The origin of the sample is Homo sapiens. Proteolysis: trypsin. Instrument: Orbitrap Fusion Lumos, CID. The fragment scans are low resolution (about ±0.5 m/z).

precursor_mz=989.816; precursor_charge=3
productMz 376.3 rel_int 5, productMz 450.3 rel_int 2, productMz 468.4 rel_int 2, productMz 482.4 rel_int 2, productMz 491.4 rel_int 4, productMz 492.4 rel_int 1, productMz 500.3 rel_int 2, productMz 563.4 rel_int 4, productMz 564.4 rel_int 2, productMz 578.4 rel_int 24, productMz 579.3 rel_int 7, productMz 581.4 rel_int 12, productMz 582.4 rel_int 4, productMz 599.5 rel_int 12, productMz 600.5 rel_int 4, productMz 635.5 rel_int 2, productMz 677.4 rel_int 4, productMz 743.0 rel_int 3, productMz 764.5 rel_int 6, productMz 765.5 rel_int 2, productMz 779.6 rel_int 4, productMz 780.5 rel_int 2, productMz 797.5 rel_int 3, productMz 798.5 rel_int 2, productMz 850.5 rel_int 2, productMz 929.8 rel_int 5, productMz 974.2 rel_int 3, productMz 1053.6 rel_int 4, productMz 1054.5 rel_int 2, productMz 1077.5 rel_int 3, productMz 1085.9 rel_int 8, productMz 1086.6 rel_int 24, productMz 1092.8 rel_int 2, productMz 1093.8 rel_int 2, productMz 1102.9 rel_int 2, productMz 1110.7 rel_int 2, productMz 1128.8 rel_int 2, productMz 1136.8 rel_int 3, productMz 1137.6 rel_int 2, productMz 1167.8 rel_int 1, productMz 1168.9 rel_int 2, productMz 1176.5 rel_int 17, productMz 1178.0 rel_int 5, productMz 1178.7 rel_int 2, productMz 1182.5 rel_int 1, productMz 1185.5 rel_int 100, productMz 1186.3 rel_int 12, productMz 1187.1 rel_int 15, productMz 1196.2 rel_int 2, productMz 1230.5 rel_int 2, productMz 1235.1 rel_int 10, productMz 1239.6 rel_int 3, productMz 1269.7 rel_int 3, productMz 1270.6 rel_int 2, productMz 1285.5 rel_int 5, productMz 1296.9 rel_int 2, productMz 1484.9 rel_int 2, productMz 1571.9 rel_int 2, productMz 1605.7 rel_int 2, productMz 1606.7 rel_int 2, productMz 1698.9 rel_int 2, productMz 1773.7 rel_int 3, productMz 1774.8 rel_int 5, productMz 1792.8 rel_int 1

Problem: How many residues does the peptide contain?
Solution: 27 residues.

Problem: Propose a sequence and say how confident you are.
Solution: LTLATVPTPSEGTNTSGASEC(cam)ESVSDK(tmt), 0.99

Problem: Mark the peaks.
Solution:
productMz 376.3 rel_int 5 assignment y1, productMz 450.3 rel_int 2 assignment n/a, productMz 468.4 rel_int 2 assignment n/a, productMz 482.4 rel_int 2 assignment n/a, productMz 491.4 rel_int 4 assignment y2, productMz 492.4 rel_int 1 assignment y2 iso1, productMz 500.3 rel_int 2 assignment n/a, productMz 563.4 rel_int 4 assignment n/a, productMz 564.4 rel_int 2 assignment n/a, productMz 578.4 rel_int 24 assignment y3, productMz 579.3 rel_int 7 assignment y3 iso1, productMz 581.4 rel_int 12 assignment b6-H2O, productMz 582.4 rel_int 4 assignment b6-H2O iso1, productMz 599.5 rel_int 12 assignment b6, productMz 600.5 rel_int 4 assignment b6 iso1, productMz 635.5 rel_int 2 assignment n/a, productMz 677.4 rel_int 4 assignment y4, productMz 743.0 rel_int 3 assignment n/a, productMz 764.5 rel_int 6 assignment y5, productMz 765.5 rel_int 2 assignment y5 iso1, productMz 779.6 rel_int 4 assignment b8-H2O, productMz 780.5 rel_int 2 assignment b8-H2O iso1, productMz 797.5 rel_int 3 assignment b8, productMz 798.5 rel_int 2 assignment b8 iso1, productMz 850.5 rel_int 2 assignment n/a, productMz 929.8 rel_int 5 assignment y16^2, productMz 974.2 rel_int 3 assignment n/a, productMz 1053.6 rel_int 4 assignment y7, productMz 1054.5 rel_int 2 assignment y7 iso1, productMz 1077.5 rel_int 3 assignment n/a, productMz 1085.9 rel_int 8 assignment y19^2, productMz 1086.6 rel_int 24 assignment n/a, productMz 1092.8 rel_int 2 assignment n/a, productMz 1093.8 rel_int 2 assignment n/a, productMz 1102.9 rel_int 2 assignment n/a, productMz 1110.7 rel_int 2 assignment b11, productMz 1128.8 rel_int 2 assignment n/a, productMz 1136.8 rel_int 3 assignment n/a, productMz 1137.6 rel_int 2 assignment n/a, productMz 1167.8 rel_int 1 assignment n/a, productMz 1168.9 rel_int 2 assignment n/a, productMz 1176.5 rel_int 17 assignment n/a, productMz 1178.0 rel_int 5 assignment n/a, productMz 1178.7 rel_int 2 assignment n/a, productMz 1182.5 rel_int 1 assignment n/a, productMz 1185.5 rel_int 100 assignment y21^2, productMz 1186.3 rel_int 12 assignment n/a, productMz 1187.1 rel_int 15 assignment n/a, productMz 1196.2 rel_int 2 assignment n/a, productMz 1230.5 rel_int 2 assignment n/a, productMz 1235.1 rel_int 10 assignment n/a, productMz 1239.6 rel_int 3 assignment n/a, productMz 1269.7 rel_int 3 assignment y9, productMz 1270.6 rel_int 2 assignment y9 iso1, productMz 1285.5 rel_int 5 assignment n/a, productMz 1296.9 rel_int 2 assignment n/a, productMz 1484.9 rel_int 2 assignment n/a, productMz 1571.9 rel_int 2 assignment n/a, productMz 1605.7 rel_int 2 assignment n/a, productMz 1606.7 rel_int 2 assignment n/a, productMz 1698.9 rel_int 2 assignment b18, productMz 1773.7 rel_int 3 assignment n/a, productMz 1774.8 rel_int 5 assignment n/a, productMz 1792.8 rel_int 1 assignment n/a